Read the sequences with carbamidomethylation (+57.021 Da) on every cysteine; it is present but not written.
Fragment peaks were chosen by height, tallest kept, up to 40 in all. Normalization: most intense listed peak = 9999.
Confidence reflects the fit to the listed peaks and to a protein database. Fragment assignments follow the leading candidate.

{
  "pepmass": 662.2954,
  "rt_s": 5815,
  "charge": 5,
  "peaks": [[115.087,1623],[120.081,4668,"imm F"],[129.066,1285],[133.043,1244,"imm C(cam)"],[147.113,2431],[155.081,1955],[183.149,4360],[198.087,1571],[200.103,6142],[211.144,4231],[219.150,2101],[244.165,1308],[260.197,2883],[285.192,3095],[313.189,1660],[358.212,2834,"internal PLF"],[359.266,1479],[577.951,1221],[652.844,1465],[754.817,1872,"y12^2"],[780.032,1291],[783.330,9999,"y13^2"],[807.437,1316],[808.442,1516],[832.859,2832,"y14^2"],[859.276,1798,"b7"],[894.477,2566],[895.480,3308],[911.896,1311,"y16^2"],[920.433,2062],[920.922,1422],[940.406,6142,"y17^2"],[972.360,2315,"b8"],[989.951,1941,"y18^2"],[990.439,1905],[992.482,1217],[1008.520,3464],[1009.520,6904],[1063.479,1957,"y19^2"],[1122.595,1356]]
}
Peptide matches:
* GSHCEQCLPLFVGSAVGGGTCRPCHTFCR (confidence 0.90)
Elemental formula: C136H211N45O42S5
Error: +1.3 ppm
Matched intensity: 37%
Precursor neutral mass: 3306.441 Da
Residues the ladder does not order: G1-C7, P9-L10, S14-A15, G18-R29

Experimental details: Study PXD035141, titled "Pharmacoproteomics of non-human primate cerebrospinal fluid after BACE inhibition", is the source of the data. Sample from Macaca mulatta. CSF (50 µL) digested with LysC and trypsin by FASP, desalted on C18 STAGE tips. 1 µg peptides on EASY-nLC 1000, 50 cm C18 column, 270 min gradient, Q Exactive, top 10 fragmentation, label-free quantification. Sample details: material: cerebrospinal fluid. Digestion enzyme: trypsin. Precursors were fragmented using HCD; instrument: Q Exactive.